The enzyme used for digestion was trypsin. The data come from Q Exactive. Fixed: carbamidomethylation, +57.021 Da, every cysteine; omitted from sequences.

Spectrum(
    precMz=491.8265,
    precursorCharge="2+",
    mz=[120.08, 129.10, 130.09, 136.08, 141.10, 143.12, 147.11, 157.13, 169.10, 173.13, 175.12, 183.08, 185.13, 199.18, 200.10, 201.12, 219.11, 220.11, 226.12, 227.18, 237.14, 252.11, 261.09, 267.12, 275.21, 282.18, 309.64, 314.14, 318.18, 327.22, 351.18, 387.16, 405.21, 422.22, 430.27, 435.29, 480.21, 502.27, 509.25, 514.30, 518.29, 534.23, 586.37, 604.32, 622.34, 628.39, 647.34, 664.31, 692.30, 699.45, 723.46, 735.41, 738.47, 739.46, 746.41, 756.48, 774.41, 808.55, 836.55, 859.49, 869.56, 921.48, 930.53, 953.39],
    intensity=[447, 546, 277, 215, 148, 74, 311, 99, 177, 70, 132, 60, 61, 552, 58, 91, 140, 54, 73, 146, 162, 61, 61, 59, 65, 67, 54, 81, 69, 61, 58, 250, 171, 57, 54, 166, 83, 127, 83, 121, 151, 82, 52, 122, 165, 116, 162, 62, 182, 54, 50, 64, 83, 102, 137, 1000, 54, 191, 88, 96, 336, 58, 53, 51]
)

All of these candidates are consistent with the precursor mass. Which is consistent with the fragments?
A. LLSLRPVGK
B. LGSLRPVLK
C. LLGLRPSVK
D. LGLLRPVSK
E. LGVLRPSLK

C fits best.

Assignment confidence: almost certain, 99%
Peak labels: 756.48 = y7, 199.18 = a2, 129.10 = y1-H2O, 869.56 = y8, 147.11 = y1, 130.09 = y1-NH3, 808.55 = a8, 435.29 = y8(2+), 227.18 = b2, 739.46 = y7-NH3, 836.55 = b8, 738.47 = y7-H2O, 327.22 = internal GLR, 699.45 = y6, 430.27 = y4, 586.37 = y5